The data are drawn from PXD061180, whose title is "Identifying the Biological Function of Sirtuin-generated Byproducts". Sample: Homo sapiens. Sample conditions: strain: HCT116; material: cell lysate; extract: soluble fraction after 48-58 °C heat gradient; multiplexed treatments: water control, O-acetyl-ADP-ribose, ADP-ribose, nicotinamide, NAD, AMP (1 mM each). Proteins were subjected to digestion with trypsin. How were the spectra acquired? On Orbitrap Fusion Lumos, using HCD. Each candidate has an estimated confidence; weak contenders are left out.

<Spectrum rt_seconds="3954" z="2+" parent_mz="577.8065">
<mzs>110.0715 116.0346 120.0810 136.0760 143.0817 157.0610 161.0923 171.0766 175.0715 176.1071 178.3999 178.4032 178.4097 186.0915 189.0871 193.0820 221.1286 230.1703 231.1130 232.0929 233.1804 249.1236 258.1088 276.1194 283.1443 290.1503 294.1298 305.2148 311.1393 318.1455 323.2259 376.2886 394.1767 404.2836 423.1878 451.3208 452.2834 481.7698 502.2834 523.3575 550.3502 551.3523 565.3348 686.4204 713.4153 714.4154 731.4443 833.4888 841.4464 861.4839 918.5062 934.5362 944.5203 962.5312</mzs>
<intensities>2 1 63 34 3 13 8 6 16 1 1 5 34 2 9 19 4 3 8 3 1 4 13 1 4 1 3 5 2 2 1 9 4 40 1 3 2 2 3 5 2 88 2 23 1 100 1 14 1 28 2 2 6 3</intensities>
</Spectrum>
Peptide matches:
1. [+304.2071]-VFYFTSS - probable, 95%
Modifications: a TMTpro tag on the N-terminus; Formula: C50[13C]7H80N8[15N]2O15; Mass error: +0.4 ppm; Explained intensity: 82%; Bonds covered: 5 of 6; Protein match: Coiled-coil domain-containing protein 25 (CCDC25, Q86WR0); Species: Homo sapiens; Peptide ends: one end was not made by the enzyme; Stretches of unproven order: none
Peak labels: 193.0820 [y2], 294.1298 [y3], 404.2836 [b1], 551.3523 [b2], 714.4154 [b3], 861.4839 [b4], 962.5312 [b5], 175.0715 [y2-H2O], 276.1194 [y3-H2O], 423.1878 [y4-H2O], 944.5203 [b5-H2O], 376.2886 [a1], 523.3575 [a2], 686.4204 [a3], 833.4888 [a4], 934.5362 [a5], 161.0923 [int TS-CO], 171.0766 [int TS-H2O], 189.0871 [int TS], 221.1286 [int FT-CO], 231.1130 [int FT-H2O], 249.1236 [int FT], 283.1443 [int FY-CO], 311.1393 [int FY], 120.0810 [imm F], 136.0760 [imm Y], 305.2148 [intact tag]